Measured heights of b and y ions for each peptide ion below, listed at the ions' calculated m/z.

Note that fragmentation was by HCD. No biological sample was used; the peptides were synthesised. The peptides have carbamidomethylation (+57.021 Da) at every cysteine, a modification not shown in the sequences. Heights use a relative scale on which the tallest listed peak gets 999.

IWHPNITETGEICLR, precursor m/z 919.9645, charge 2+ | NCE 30
(175.119, 15) y1
(437.230, 758) b3
(561.318, 31) y4
(701.853, 108) y12^2
(747.382, 19) y6
(770.383, 474) y13^2
(848.429, 63) y7
(863.422, 50) y14^2
(977.472, 29) y8
(1078.520, 133) y9
(1191.604, 46) y10
(1305.647, 117) y11
(1402.699, 999) y12

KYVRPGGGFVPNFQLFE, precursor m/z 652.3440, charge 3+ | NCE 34
(148.060, 269) y1
(292.166, 11) b2
(295.129, 831) y2
(391.234, 9) b3
(408.213, 52) y3
(481.764, 122) b9^2
(531.298, 831) b10^2
(536.271, 13) y4
(547.335, 47) b4
(579.825, 97) b11^2
(636.846, 999) b12^2
(644.388, 7) b5
(710.380, 326) b13^2
(758.431, 9) b7
(774.410, 409) b14^2
(815.452, 10) b8
(830.952, 136) b15^2
(832.433, 8) y15^2
(894.436, 9) y7
(904.486, 8) b16^2
(962.521, 84) b9
(1061.589, 359) b10
(1272.685, 22) b12
(1419.753, 13) b13

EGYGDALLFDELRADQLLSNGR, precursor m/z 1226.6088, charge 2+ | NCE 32
(175.119, 58) y1
(232.140, 59) y2
(346.183, 53) y3
(433.215, 58) y4
(522.183, 24) b5
(546.299, 37) y5
(593.220, 28) b6
(621.849, 153) y11^2
(659.383, 30) y6
(686.371, 529) y12^2
(706.304, 55) b7
(743.884, 45) y13^2
(787.442, 488) y7
(817.418, 52) y14^2
(873.960, 24) y15^2
(902.469, 34) y8
(930.502, 57) y16^2
(966.021, 999) y17^2
(973.506, 68) y9
(1023.534, 28) y18^2
(1052.045, 29) y19^2
(1081.484, 33) b10
(1133.577, 23) y20^2
(1162.088, 209) y21^2
(1242.691, 31) y11
(1371.734, 79) y12
(1479.711, 18) b13
(1665.776, 203) b15

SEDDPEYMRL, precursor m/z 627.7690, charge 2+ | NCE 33
(132.102, 14) y1
(217.082, 284) b2
(288.203, 44) y2
(332.109, 94) b3
(404.705, 110) y6^2
(419.243, 56) y3
(447.136, 35) b4
(582.307, 172) y4
(711.349, 110) y5
(808.402, 999) y6
(923.429, 113) y7
(1038.456, 240) y8